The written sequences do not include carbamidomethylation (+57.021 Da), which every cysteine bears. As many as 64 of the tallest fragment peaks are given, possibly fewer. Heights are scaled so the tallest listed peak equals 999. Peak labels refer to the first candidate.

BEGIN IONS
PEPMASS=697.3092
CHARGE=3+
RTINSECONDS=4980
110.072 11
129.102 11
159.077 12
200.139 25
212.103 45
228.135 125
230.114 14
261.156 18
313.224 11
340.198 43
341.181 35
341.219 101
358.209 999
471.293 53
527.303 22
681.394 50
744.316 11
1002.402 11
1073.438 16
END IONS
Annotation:
b3-H2O+: 212.103
y9+: 1073.438
b3+: 230.114
b2+: 159.077
y6+: 744.316
y8+: 1002.402
imm H: 110.072
Interpretation: SAANASATETIAEETQEETH
Probability correct: 90%
Could also be: -
Elemental formula: C83H132N24O39
Error: -1.2 ppm
Source protein: Tumor protein D52 (TPD52, A0A8V0XME1)
Location: 213-232
Taxon: Gallus gallus
Observed mass: 2088.906 Da
Termini: one end was not made by the enzyme

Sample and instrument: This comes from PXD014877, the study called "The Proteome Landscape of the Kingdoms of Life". A survey of the proteomes of about 100 taxonomically diverse organisms from all kingdoms of life (bacteria, archaea, protists, fungi, plants, animals), measured with one standardized workflow using a microstructured chromatography column. Eukaryotic digests were split into 8 high-pH reversed-phase fractions, while prokaryotes were measured as single runs. The data are used to compare proteome composition across species and to train peptide property prediction. The sample: organism: Gallus gallus; fraction: high-pH fraction 7. The protein sample was treated with trypsin for digestion. Instrument = Q Exactive; fragmentation = HCD.